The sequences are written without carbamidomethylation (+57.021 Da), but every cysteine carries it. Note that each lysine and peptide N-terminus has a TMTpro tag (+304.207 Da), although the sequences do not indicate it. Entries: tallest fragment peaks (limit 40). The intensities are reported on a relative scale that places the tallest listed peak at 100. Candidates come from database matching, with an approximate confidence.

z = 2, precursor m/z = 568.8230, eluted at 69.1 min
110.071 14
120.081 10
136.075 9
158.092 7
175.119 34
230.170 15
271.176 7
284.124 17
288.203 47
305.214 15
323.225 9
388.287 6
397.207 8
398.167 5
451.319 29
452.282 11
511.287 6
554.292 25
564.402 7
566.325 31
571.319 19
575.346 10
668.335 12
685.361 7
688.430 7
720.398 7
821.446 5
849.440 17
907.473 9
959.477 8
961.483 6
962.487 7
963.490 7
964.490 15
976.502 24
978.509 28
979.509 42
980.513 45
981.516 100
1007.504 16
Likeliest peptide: FNPGELR
Certainty: confident
Monoisotopic mass: 1135.6310 Da | Error: +0.4 ppm | Share of listed intensity explained: 41% | Backbone bonds with an ion: 5 of 6 | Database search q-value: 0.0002 | Source protein: Transcription elongation regulator 1 (Tcerg1, Q8CGF7) | Protein's organism: Mus musculus | Order not fixed by the main ion series: P3-G4
Marked peaks: 288.203: y2, 175.119: y1, 566.325: b2, 554.292: y5-NH3, 571.319: y5, 284.124: int(PGE), 849.440: b5, 305.214: cleaved tag, 668.335: y6-NH3, 452.282: b1, 120.081: F immonium, 397.207: int(PGEL), 271.176: y2-NH3, 720.398: b4, 158.092: y1-NH3, 685.361: y6, 821.446: a5, 398.167: int(NPGE)

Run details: The sample was taken from Mus musculus. Experimental condition: material: chondrocytes; extract: total protein (unenriched); fraction: 05. The proteins were cleaved with trypsin. The data come from Orbitrap Fusion Lumos.